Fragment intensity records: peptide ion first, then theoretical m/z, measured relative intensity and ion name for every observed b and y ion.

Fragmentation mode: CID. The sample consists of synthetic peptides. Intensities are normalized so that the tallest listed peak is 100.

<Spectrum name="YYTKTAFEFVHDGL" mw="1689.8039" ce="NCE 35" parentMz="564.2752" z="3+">
<mz>221.108 327.134 344.177 408.698 428.182 438.219 441.209 482.232 502.740 517.751 540.278 556.277 632.322 657.324 682.846 687.346 694.338 728.361 751.851 764.378 780.362 816.389 875.430 963.457 1004.472 1135.542</mz>
<h>1 10 6 2 2 3 5 6 6 1 12 8 4 1 100 22 3 3 1 19 9 10 2 1 2 1</h>
<ann>"y4++" "b2+" "y6++" "y7++" "b3+" "b7++" "y4+" "y8++" "b8++" "y9++" "y5+" "b4+" "y11++" "b5+" "y12++" "y6+" "b11++" "b6+" "b12++" "y13++" "b13++" "y7+" "b7+" "y8+" "b8+" "y10+"</ann>
</Spectrum>

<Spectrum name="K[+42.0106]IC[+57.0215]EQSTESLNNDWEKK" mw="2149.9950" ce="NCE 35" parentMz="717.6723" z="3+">
<mz>275.208 284.197 410.203 444.228 523.767 567.283 573.270 590.330 631.804 682.328 701.329 705.357 781.344 788.361 789.873 819.400 854.395 933.442 934.410 990.952 1018.451 1133.559</mz>
<h>1 5 1 2 1 3 1 3 2 2 3 2 3 1 3 2 9 3 100 10 2 2</h>
<ann>"y2+" "b2+" "y6++" "b3+" "y8++" "y9++" "b4+" "y4+" "y10++" "y11++" "b5+" "y5+" "b13++" "b6+" "y13++" "y6+" "y14++" "y7+" "y15++" "y16++" "b8+" "y9+"</ann>
</Spectrum>

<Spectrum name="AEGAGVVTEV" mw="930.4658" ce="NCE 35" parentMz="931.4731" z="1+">
<mz>386.167 447.245 485.235 546.313 584.304 603.335 674.372 685.352 731.393 814.394 860.436</mz>
<h>4 3 16 4 26 2 4 24 17 100 2</h>
<ann>"b5+" "y4+" "b6+" "y5+" "b7+" "y6+" "y7+" "b8+" "y8+" "b9+" "y9+"</ann>
</Spectrum>

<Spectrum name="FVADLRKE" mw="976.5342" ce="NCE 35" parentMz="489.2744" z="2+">
<mz>247.144 276.155 318.181 330.687 366.206 415.740 432.257 433.208 545.341 546.292 660.367 702.393 731.405 830.488</mz>
<h>30 2 4 2 46 25 5 8 29 7 18 3 100 5</h>
<ann>"b2+" "y2+" "b3+" "y5++" "y6++" "y7++" "y3+" "b4+" "y4+" "b5+" "y5+" "b6+" "y6+" "b7+"</ann>
</Spectrum>

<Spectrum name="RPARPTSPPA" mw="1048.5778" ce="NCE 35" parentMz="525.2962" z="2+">
<mz>187.108 254.161 284.160 325.198 340.204 371.193 383.720 432.246 447.246 472.240 480.772 481.299 569.293 679.400 725.394 766.432 796.431 863.485 893.484</mz>
<h>19 4 74 3 7 9 28 14 10 5 10 31 12 2 4 2 9 2 100</h>
<ann>"y2+" "b2+" "y3+" "b3+" "b6++" "y4+" "b7++" "b8++" "y9++" "y5+" "b9++" "b4+" "y6+" "b6+" "y7+" "b7+" "y8+" "b8+" "y9+"</ann>
</Spectrum>

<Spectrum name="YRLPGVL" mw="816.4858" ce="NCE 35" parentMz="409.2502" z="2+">
<mz>132.102 231.170 320.172 327.719 343.703 385.245 433.256 498.329 587.330 686.398</mz>
<h>24 2 3 4 39 12 12 4 7 100</h>
<ann>"y1+" "y2+" "b2+" "y6++" "b6++" "y4+" "b3+" "y5+" "b5+" "b6+"</ann>
</Spectrum>

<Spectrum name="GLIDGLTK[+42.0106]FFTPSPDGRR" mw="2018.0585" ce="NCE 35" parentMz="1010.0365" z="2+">
<mz>388.242 590.299 600.321 725.875 782.418 784.406 810.928 840.483 868.442 885.454 924.984 987.551 1134.619 1179.591 1235.667 1332.720 1349.696 1419.752 1631.832 1844.954</mz>
<h>23 1 1 2 1 5 100 3 4 3 4 10 2 2 6 2 1 1 10 2</h>
<ann>"y3+" "y10++" "y5+" "y12++" "y13++" "y7+" "y14++" "b8+" "y15++" "y8+" "y16++" "b9+" "b10+" "y10+" "b11+" "b12+" "y11+" "b13+" "b15+" "b17+"</ann>
</Spectrum>

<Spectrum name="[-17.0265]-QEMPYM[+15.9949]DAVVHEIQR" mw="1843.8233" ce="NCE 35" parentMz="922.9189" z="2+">
<mz>303.178 372.122 416.262 440.754 469.175 476.272 533.786 545.304 607.303 632.238 650.770 682.363 688.835 715.292 737.361 771.834 779.274 781.432 802.882 835.863 867.403 880.500 894.301 951.537 965.338 1064.406 1066.564 1163.475 1213.599 1300.534 1376.663 1429.576 1473.715 1542.660 1670.719</mz>
<h>4 3 16 2 6 3 2 29 6 12 2 100 4 2 67 6 7 92 25 2 3 33 30 54 21 9 34 2 11 15 4 10 2 6 5</h>
<ann>"y2+" "b3+" "y3+" "y7++" "b4+" "y8++" "y9++" "y4+" "y10++" "b5+" "b11++" "y5+" "y11++" "b12++" "y12++" "b13++" "b6+" "y6+" "y13++" "b14++" "y14++" "y7+" "b7+" "y8+" "b8+" "b9+" "y9+" "b10+" "y10+" "b11+" "y11+" "b12+" "y12+" "b13+" "b14+"</ann>
</Spectrum>

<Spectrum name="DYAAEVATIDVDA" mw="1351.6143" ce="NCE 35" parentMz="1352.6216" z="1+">
<mz>550.214 633.309 649.283 704.346 720.320 803.415 821.368 934.452 1003.494 1049.479 1074.531 1148.547 1237.595 1263.574</mz>
<h>5 8 21 10 28 59 26 85 3 59 3 100 3 74</h>
<ann>"b5+" "y6+" "b6+" "y7+" "b7+" "y8+" "b8+" "b9+" "y10+" "b10+" "y11+" "b11+" "y12+" "b12+"</ann>
</Spectrum>

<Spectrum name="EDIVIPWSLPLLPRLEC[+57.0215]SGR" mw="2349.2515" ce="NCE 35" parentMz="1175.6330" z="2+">
<mz>457.229 479.203 649.356 705.898 721.330 749.414 890.980 947.522 974.484 997.056 1053.562 1111.112 1297.704 1780.953 1872.063</mz>
<h>1 3 1 1 1 1 9 5 2 3 100 10 2 2 2</h>
<ann>"b4+" "y4+" "y11++" "y12++" "y6+" "y13++" "y15++" "y16++" "y8+" "y17++" "b9+" "y19++" "y11+" "y15+" "b16+"</ann>
</Spectrum>

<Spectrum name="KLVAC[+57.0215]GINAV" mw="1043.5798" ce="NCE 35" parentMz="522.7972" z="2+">
<mz>189.123 242.186 303.166 315.176 341.255 371.718 412.292 428.739 464.258 473.272 572.323 629.344 633.302 704.340 742.428 803.408 856.471 927.508</mz>
<h>4 1 7 2 14 2 12 7 100 9 10 2 7 12 19 3 12 12</h>
<ann>"y2+" "b2+" "y3+" "b6++" "b3+" "b7++" "b4+" "b8++" "b9++" "y5+" "b5+" "b6+" "y6+" "y7+" "b7+" "y8+" "b8+" "b9+"</ann>
</Spectrum>

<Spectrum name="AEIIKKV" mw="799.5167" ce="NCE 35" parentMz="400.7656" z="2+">
<mz>118.086 201.087 246.181 300.726 314.171 342.226 365.247 374.276 427.255 487.360 555.350 600.444 683.445 729.487</mz>
<h>3 66 20 61 23 6 19 20 7 52 2 100 18 2</h>
<ann>"y1+" "b2+" "y2+" "y5++" "b3+" "b6++" "y6++" "y3+" "b4+" "y4+" "b5+" "y5+" "b6+" "y6+"</ann>
</Spectrum>

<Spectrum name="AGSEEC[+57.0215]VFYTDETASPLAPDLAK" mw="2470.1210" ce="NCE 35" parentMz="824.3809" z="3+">
<mz>331.234 412.747 446.261 456.263 474.183 542.306 543.314 606.827 614.351 634.214 664.341 714.864 727.435 733.282 796.396 869.930 880.351 911.520 919.465 982.557 999.480 1043.414 1083.604 1128.522 1144.462 1259.489 1388.531 1489.579 1560.616 1647.648</mz>
<h>8 17 2 11 2 2 100 2 38 3 8 9 9 17 15 11 14 30 2 11 2 14 2 3 4 2 3 2 3 5</h>
<ann>"y3+" "y8++" "y4+" "y9++" "b5+" "y11++" "y5+" "y12++" "y6+" "b6+" "y13++" "y14++" "y7+" "b7+" "y15++" "y16++" "b8+" "y9+" "y17++" "y10+" "y18++" "b9+" "y11+" "y20++" "b10+" "b11+" "b12+" "b13+" "b14+" "b15+"</ann>
</Spectrum>